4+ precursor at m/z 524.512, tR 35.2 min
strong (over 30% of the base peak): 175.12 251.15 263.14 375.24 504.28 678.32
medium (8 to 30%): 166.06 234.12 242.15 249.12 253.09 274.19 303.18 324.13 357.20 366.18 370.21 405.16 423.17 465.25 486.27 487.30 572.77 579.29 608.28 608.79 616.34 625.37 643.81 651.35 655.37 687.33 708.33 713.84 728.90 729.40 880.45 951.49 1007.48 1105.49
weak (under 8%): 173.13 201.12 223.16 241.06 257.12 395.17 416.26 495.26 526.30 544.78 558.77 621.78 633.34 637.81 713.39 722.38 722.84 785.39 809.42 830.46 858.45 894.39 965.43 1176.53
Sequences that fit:
- LHDVNELADHAASAFETVR (prob. 0.99)
Modified residues: none; Monoisotopic mass: 2094.0130 Da; Explained intensity: 58%; Cleavages seen: 16 of 18; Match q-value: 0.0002
Labelled peaks: y4 = 504.28 | y3 = 375.24 | b2 = 251.15 | y1 = 175.12 | b13-H2O++ = 678.32 | y5 = 651.35 | y4-H2O = 486.27 | b6 = 708.33 | b12++ = 643.81 | b3 = 366.18 | b11++ = 608.28 | b10++ = 572.77 | b13++ = 687.33 | b14-H2O++ = 713.84 | y2 = 274.19 | y8 = 880.45 | y9 = 951.49 | b5 = 579.29 | internal ADH = 324.13 | b9 = 1007.48 | b4 = 465.25 | internal HD = 253.09 | y7 = 809.42 | a2 = 223.16 | y12++ = 637.81 | y10++ = 544.78 | internal TV-CO = 173.13 | internal ADHA = 395.17 | b14++ = 722.84 | y6 = 722.38 | y5-H2O = 633.34 | internal TV = 201.12

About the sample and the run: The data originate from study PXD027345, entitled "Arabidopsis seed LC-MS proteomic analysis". The sample was obtained from Arabidopsis thaliana. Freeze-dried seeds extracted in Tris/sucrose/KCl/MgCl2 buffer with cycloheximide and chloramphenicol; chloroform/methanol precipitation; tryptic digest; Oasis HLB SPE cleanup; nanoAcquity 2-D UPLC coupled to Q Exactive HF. Sample conditions: strain: Columbia-0; material: germinating seeds; genotype: wild type; extract: total protein, chloroform/methanol precipitation, tryptic digest. The digestion used trypsin. Setup: Q Exactive HF, HCD.